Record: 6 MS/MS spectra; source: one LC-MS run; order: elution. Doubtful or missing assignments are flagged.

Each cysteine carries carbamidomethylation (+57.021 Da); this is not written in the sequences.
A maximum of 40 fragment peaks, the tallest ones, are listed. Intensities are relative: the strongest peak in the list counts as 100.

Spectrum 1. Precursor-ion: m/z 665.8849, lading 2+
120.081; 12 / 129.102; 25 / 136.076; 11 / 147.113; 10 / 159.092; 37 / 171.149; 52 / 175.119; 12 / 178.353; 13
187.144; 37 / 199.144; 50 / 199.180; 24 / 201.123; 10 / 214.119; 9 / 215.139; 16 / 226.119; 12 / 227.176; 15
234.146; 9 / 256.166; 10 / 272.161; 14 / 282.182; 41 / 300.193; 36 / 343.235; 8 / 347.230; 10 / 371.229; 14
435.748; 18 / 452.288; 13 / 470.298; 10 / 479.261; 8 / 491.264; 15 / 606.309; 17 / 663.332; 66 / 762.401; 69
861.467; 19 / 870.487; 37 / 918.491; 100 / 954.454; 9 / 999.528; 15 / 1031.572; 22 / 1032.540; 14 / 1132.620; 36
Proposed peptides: {"VVTIGVVGGSDLSK": "confident"}
Modified residues: none
Monoisotopic mass: 1329.7504 Da
Precursor mass error: +3.7 ppm
Marked peaks:
y(10): 918.491
y(8): 762.401
y(7): 663.332
a(2): 171.149
b(2): 199.144
b(3)-H2O: 282.182
int(TI-CO): 187.144
y(12): 1132.620
b(3): 300.193
y(1)-H2O: 129.102
y(11): 1031.572
y(9): 861.467
y(6): 606.309
int(TI): 215.139
int(TIG): 272.161
int(VTIG): 371.229
b(5)-H2O: 452.288
y(1): 147.113
b(5): 470.298
y(3): 347.230
int(VT): 201.123
int(GVV): 256.166
y(2): 234.146
int(VGG): 214.119

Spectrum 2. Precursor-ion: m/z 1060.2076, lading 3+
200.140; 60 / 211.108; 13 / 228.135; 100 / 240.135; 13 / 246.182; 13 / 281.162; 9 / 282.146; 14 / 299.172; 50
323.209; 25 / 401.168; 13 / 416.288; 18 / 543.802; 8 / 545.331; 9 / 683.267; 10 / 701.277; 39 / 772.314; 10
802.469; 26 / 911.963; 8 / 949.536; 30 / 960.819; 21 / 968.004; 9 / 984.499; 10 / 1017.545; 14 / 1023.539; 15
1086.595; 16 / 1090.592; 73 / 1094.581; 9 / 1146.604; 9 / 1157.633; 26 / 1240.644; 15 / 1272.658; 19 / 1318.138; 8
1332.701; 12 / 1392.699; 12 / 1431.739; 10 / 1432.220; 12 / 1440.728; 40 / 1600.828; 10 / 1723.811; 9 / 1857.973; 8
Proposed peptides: {"NLAPSSEGGGEPPKGSLGSAIDAHFGSLEGLVK": "fairly confident"}
Modified residues: none
Monoisotopic mass: 3177.5942 Da
Precursor mass error: +2.1 ppm
Marked peaks:
b(2): 228.135
y(22) 2+: 1090.592
a(2): 200.140
b(3): 299.172
y(30) 2+: 1440.728
y(9): 949.536
y(11): 1157.633
y(8): 802.469
int(PPK): 323.209
y(30) 3+: 960.819
y(12): 1272.658
y(4): 416.288
y(10): 1086.595
y(26) 2+: 1240.644
b(3)-NH3: 282.146
y(2): 246.182
int(PSSE): 401.168
b(2)-NH3: 211.108
y(30)-NH3 2+: 1432.220
y(16): 1600.828
y(31) 3+: 984.499
b(3)-H2O: 281.162
y(23)-NH3 2+: 1146.604
y(5): 545.331
y(10) 2+: 543.802
y(19): 1857.973

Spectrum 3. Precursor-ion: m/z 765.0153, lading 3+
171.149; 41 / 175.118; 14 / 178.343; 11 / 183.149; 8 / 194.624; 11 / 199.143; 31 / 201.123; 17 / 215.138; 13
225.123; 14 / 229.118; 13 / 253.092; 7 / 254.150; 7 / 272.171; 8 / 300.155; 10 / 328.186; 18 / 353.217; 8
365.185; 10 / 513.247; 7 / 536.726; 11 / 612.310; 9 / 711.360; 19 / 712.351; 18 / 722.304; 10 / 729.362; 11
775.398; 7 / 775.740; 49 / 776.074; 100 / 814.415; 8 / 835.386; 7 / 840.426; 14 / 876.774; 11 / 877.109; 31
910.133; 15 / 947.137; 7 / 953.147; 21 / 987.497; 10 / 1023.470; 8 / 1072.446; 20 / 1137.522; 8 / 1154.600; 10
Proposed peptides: {"HDFIVVEFYAPWCGHCQK": "fairly confident"}
Modified residues: only the fixed ones
Monoisotopic mass: 2292.0245 Da
Precursor mass error: -0.2 ppm
Marked peaks:
y(8): 1072.446
b(7): 840.426
y(8) 2+: 536.726
b(8): 987.497
b(5): 612.310
b(4): 513.247
b(2): 253.092
Likely also present: ELGVPIVM[+15.9949]HDYLTGGFTANTSLSHYCR (4+, m/z 764.37): y(1) 175.118, b(3) 300.155, y(5) 722.304, y(6) 835.386, y(8) 1023.470

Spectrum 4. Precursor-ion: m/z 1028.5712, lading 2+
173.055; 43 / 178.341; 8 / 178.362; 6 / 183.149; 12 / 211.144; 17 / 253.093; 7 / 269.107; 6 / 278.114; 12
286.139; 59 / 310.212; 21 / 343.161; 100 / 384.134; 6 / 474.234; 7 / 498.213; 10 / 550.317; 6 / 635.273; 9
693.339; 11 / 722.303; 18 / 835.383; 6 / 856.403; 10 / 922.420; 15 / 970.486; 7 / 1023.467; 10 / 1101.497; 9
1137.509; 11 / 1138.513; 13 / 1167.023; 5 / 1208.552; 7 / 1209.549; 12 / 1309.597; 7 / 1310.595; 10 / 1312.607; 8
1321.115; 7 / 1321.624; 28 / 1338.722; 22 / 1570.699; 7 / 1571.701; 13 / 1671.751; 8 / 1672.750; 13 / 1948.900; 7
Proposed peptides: {"YNITLLPGDGIGPEVISVAK": "tentative"}
Marked peaks:
y(14): 1338.722
b(2): 278.114
b(4)-H2O: 474.234
b(9)-NH3: 970.486

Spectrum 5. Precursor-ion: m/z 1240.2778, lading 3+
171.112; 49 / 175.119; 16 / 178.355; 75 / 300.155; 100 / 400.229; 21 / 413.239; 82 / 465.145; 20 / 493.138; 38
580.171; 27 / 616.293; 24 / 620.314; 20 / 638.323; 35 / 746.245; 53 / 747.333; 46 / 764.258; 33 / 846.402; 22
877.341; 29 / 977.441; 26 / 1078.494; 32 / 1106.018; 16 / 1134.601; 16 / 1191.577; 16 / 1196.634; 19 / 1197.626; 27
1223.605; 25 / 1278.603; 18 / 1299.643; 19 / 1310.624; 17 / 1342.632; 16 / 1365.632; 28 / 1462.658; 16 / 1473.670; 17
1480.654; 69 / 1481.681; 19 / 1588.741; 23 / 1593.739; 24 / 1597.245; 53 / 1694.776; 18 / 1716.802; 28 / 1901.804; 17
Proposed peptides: {"GLELIPSENFTSVSVMQAVGSVMTNKYSEGYPGAR": "fairly confident"}
Modified residues: none
Monoisotopic mass: 3717.8018 Da
Precursor mass error: +2.6 ppm
Marked peaks:
b(3): 300.155
b(4): 413.239
y(30) 2+: 1597.245
b(2): 171.112
y(16): 1716.802
y(30)-NH3 2+: 1588.741
y(4): 400.229
y(6): 620.314
y(13): 1473.670
y(12): 1342.632
y(1): 175.119

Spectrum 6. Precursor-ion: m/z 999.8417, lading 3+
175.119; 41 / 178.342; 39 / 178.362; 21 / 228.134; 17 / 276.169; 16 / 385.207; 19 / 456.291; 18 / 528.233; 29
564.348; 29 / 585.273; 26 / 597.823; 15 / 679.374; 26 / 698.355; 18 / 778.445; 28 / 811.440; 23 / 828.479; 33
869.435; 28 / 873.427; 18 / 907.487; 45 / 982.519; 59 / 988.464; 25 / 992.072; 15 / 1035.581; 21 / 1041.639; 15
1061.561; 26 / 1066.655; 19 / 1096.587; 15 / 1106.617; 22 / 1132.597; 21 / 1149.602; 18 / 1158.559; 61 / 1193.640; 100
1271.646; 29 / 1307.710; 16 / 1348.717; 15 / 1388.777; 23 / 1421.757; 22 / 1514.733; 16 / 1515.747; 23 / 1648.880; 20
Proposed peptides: {"GGAFTGEVSAEMLVNLDIPWVILGHSER": "fairly confident"}
Modified residues: none
Monoisotopic mass: 2996.5066 Da
Precursor mass error: -1.1 ppm
Taxon: Arabidopsis thaliana
Marked peaks:
y(10): 1193.640
y(1): 175.119
y(5): 585.273
y(7): 811.440
y(12): 1421.757
y(14): 1648.880
y(6): 698.355
y(9): 1096.587

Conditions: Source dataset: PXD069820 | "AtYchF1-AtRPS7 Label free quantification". In terms of species, the sample is from Arabidopsis thaliana. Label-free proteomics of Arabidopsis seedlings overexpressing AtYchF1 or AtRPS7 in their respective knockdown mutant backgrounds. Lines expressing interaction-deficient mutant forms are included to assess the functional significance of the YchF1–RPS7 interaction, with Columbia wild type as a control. Sample details: material: whole seedlings; time: 11 days old. The proteins underwent trypsin digestion. The measurements used Orbitrap Fusion Lumos as the mass spectrometer and HCD for fragmentation.